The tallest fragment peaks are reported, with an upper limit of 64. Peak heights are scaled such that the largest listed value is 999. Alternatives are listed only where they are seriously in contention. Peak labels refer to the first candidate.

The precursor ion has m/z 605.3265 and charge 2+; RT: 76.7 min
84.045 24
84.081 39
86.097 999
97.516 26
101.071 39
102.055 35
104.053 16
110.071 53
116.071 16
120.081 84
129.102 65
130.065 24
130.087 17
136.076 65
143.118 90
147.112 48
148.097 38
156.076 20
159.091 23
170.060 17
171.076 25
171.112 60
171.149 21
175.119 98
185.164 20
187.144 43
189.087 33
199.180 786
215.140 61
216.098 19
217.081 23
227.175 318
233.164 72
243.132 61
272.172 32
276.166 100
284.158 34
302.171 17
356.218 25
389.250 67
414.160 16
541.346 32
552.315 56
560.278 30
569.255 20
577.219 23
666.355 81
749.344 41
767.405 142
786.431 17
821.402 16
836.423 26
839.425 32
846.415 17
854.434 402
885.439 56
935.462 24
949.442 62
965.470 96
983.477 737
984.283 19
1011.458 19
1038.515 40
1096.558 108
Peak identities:
mz,ion
175.12,y(1)
276.17,y(2)
389.25,y(3)
552.32,y(4)
666.36,y(5)
767.41,y(6)
854.43,y(7)
983.48,y(8)
1096.56,y(9)
227.18,b(2)
356.22,b(3)
821.40,b(7)
836.42,y(7)-H2O
965.47,y(8)-H2O
199.18,a(2)
171.08,internal-ST-H2O
187.14,internal-IT-CO
189.09,internal-ST
215.14,internal-IT
216.10,internal-TN
217.08,internal-ES
243.13,internal-LE
84.05,immonium E-H2O
86.10,immonium L/I
102.06,immonium E
136.08,immonium Y
Assignment: LLESTNYITR (99%)
Formula: C53H88N14O18; Theoretical neutral mass: 1208.6401 Da; Precursor error: -1.4 ppm; Intensity explained: 77%; Backbone bonds with an ion: 9 of 9; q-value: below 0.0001; Order not shown by the fragments: none

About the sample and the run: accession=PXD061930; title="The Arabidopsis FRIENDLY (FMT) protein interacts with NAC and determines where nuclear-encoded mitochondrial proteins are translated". The specimen is from Arabidopsis thaliana. Experimental condition: material: seedlings; time: 8 days growth, 6 h biotin labelling; medium: liquid medium; extract: streptavidin-purified biotinylated proteins, on-bead trypsin digest. The protein sample was treated with trypsin for digestion. The spectra were recorded on Q Exactive Plus.